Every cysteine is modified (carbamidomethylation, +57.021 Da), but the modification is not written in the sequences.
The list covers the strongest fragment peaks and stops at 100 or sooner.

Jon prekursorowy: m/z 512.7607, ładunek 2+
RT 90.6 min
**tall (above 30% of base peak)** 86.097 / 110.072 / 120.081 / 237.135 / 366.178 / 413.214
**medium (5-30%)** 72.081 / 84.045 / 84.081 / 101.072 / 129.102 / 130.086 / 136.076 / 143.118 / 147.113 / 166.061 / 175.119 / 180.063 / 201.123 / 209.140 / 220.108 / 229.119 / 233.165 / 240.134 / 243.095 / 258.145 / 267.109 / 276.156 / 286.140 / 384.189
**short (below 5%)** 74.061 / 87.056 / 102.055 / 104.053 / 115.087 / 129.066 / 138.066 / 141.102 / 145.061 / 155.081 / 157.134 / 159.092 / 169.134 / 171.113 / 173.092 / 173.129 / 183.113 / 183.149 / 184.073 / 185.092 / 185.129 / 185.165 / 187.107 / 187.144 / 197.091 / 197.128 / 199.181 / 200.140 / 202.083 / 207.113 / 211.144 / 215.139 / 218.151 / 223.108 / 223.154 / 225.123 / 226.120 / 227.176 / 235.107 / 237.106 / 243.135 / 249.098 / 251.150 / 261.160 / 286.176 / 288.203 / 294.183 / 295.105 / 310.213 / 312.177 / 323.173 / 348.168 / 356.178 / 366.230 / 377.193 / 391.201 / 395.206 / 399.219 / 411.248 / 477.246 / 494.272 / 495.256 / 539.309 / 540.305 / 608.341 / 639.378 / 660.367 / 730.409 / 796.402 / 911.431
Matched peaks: [(84.081, "imm(K-NH3)"), (86.097, "imm(L/I)"), (87.056, "imm(N)"), (104.053, "imm(M)"), (120.081, "imm(F)"), (129.102, "y1-H2O"), (130.086, "y1-NH3"), (147.113, "y1"), (201.123, "a2"), (229.119, "b2"), (258.145, "a3"), (286.140, "b3"), (294.183, "y2"), (391.201, "y3-NH3"), (477.246, "y4-H2O"), (495.256, "y4"), (608.341, "y5"), (796.402, "y7"), (911.431, "y8")]
Candidates:
1. IDGMLSNFK	very high
PTMs: none
Chemical formula: C45H73N11O14S
Error: +0.9 ppm
Protein match: U3 small nucleolar RNA-associated protein 15 homolog (CELE_Y23H5B.5, Q9N477)
Position in protein: 383-391
Precursor neutral mass: 1023.507 Da
Order taken from the database: S6-N7

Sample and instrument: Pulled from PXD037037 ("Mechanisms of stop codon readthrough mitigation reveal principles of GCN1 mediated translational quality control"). Species listed for the study: Caenorhabditis elegans and Homo sapiens. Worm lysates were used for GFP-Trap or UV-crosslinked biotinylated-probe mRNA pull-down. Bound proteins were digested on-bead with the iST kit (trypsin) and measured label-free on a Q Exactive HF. Digestion of the proteins employed trypsin. These are HCD spectra acquired on Q Exactive HF.